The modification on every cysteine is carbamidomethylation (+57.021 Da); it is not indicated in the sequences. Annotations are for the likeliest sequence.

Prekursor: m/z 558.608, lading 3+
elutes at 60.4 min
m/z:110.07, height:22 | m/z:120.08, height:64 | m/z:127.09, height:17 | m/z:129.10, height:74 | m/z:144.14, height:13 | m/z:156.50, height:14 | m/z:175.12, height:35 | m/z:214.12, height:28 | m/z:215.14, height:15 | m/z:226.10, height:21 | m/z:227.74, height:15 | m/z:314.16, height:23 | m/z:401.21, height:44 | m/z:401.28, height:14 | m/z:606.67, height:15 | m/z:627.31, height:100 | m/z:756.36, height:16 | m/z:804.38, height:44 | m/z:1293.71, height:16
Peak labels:
ion	m/z
immonium F	120.08
y1+	175.12
b2+	214.12
y5++	314.16
y3+	401.21
y5+	627.31
Rank 1: VNVEVEFTEPEPER
Chance of being right: 90%
Could also be: none
Mods: none | Calculated mass: 1672.7944 Da | Share of listed intensity explained: 50% | Backbone bonds with an ion: 4 of 13 | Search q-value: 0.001 | Organism: Pogona vitticeps | Measured neutral mass: 1672.802 Da | Residues whose order the peaks leave open: V1-N2, V3-E9, P10-E11, P12-E13

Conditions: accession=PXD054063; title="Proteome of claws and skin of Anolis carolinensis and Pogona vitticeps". The study covers Anolis carolinensis and Pogona vitticeps. The sample: material: back skin. The digesting enzyme was trypsin. Fragmentation was carried out by HCD, with Orbitrap Exploris 480 as the instrument.